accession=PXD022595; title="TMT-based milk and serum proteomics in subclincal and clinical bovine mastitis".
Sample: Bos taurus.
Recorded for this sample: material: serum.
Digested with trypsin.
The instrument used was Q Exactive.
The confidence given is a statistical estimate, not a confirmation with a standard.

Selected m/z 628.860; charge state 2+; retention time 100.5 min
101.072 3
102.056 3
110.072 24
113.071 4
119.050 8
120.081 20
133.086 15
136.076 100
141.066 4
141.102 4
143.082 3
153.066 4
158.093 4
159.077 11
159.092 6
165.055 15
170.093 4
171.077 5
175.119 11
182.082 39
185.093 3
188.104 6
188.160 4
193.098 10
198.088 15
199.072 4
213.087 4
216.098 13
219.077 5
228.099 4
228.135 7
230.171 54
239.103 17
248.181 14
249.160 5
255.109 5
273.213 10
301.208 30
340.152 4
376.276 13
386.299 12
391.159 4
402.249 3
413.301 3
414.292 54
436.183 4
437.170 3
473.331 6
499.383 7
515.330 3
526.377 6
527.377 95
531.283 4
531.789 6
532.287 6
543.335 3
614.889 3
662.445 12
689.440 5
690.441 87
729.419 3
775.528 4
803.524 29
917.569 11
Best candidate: (tmt)-AILYLNTGY
Reliability: 0.99
Mods: a TMT 6/10/11-plex tag on the N-terminus
Chemical formula: C57[13C]4H94N11[15N]O16
Theoretical neutral mass: 1255.7015 Da
From protein: Alpha-2-macroglobulin (A2M, Q7SIH1)
Position in protein: 1041-1049
Taxon: Bos taurus
Peptide ends: one end was not made by the enzyme
Residues whose order the peaks leave open: none
Assigned peaks:
- Y immonium, 136.076
- internal TG-H2O, 141.066
- internal TG, 159.077
- y1, 182.082
- internal NT-CO, 188.104
- internal NT-H2O, 198.088
- internal NT, 216.098
- internal LN, 228.135
- cleaved tag, 230.171
- y2, 239.103
- a1, 273.213
- b1, 301.208
- y3, 340.152
- a2, 386.299
- b2, 414.292
- y4-H2O, 436.183
- y4-NH3, 437.170
- a3, 499.383
- b3, 527.377
- a4, 662.445
- b4, 690.441
- a5, 775.528
- b5, 803.524
- b6, 917.569